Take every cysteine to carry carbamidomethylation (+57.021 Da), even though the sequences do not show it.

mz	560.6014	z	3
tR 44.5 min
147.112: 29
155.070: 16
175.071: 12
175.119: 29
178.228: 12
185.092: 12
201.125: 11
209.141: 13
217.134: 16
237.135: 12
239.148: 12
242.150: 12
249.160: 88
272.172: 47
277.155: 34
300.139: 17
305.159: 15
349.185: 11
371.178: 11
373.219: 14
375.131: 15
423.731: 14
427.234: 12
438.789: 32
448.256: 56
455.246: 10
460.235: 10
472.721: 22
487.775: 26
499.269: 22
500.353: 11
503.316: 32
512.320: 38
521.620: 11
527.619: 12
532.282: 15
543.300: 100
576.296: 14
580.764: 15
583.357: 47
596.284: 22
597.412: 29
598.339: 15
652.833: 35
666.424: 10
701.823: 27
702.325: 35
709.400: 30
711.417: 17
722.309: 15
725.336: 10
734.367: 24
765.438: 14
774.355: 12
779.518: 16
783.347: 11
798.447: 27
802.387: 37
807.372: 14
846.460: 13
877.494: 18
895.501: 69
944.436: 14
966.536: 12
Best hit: SSS(ph)MVAAAPSLVNTHK
Match confidence: 80%
Also possible: S(ph)SSMVAAAPSLVNTHK (prob. 10%); SS(ph)SMVAAAPSLVNTHK (prob. 5%)
Source protein: Protein unc-80 homolog (Unc80, Q8BLN6)
Taxon: Mus musculus
Matched peaks for the leading candidate: [(147.112, "y1"), (499.269, "y4"), (598.339, "y5"), (711.417, "y6"), (798.447, "y7"), (895.501, "y8"), (448.256, "y8^2"), (966.536, "y9"), (175.071, "b2"), (877.494, "y8-H2O"), (375.131, "b4-H3PO4")]
Probable co-eluting peptide: IYLESEHGS(ph)PLTPR (3+, m/z 560.27): y1 175.119, y2 272.172, b2 277.155, y3 373.219, y5 583.357, y7 807.372, y8 944.436

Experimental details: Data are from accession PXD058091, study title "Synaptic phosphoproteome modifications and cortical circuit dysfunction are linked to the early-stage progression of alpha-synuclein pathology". Sampled organism(s): Mus musculus. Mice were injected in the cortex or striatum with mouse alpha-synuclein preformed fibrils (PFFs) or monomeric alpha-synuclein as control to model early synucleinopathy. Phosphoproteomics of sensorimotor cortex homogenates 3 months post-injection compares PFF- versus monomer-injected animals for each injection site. Sample conditions: strain: C57; material: sensorimotor cortex homogenate; treatment: monomeric alpha-synuclein (control); time: 3 months post-injection; extract: phosphopeptide enrichment (PolyMAC). Cleavage enzyme: trypsin. The measurements used Orbitrap Fusion Lumos as the mass spectrometer and HCD for fragmentation.